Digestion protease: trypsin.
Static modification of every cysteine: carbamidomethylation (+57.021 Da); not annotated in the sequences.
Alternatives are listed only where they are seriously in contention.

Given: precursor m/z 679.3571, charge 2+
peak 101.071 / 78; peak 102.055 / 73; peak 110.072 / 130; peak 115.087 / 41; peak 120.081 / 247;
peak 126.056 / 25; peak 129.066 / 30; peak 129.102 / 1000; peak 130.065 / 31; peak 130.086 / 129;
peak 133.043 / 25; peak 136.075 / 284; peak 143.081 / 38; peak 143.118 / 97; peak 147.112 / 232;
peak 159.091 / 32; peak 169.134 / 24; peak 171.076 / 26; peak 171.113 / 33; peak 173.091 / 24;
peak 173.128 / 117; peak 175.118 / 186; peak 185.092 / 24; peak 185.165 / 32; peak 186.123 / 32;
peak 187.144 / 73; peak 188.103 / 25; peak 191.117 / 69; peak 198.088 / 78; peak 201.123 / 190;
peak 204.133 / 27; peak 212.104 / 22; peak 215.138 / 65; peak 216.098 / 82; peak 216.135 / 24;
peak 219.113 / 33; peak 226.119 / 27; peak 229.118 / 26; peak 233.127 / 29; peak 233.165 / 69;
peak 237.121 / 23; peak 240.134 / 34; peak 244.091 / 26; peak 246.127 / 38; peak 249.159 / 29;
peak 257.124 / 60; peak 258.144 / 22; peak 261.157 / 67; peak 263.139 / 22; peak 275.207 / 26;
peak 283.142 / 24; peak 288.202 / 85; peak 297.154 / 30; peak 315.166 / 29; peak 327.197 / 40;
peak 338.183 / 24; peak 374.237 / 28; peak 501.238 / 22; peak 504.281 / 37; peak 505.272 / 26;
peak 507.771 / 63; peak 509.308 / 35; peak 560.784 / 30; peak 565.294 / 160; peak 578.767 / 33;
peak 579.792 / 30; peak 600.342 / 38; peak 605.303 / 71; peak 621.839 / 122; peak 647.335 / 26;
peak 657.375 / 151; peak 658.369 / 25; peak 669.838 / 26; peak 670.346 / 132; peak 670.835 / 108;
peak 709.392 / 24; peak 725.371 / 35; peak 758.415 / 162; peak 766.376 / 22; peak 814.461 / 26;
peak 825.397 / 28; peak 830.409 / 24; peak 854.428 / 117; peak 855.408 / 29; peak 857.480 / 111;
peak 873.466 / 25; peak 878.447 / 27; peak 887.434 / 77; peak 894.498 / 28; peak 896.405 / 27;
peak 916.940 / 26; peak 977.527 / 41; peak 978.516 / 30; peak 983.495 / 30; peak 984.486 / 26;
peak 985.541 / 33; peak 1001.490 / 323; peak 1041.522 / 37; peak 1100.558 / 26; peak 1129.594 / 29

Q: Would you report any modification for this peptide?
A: Negative.

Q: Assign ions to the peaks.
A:
- y1, 147.112
- y2, 275.207
- y4, 509.308
- y7, 854.428
- y8, 1001.490
- y9, 1129.594
- y9^2+, 565.294
- y10^2+, 621.839
- b2, 229.118
- b4, 504.281
- y1-18, 129.102
- y1-17, 130.086
- a2, 201.123
- p-18^2+, 670.346
- p-17^2+, 670.835
- imm E, 102.055
- imm F, 120.081

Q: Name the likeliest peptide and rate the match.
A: DLKFETDFSKK 99%

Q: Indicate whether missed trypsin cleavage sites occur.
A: Yes: after K3 and K10 (2 in all).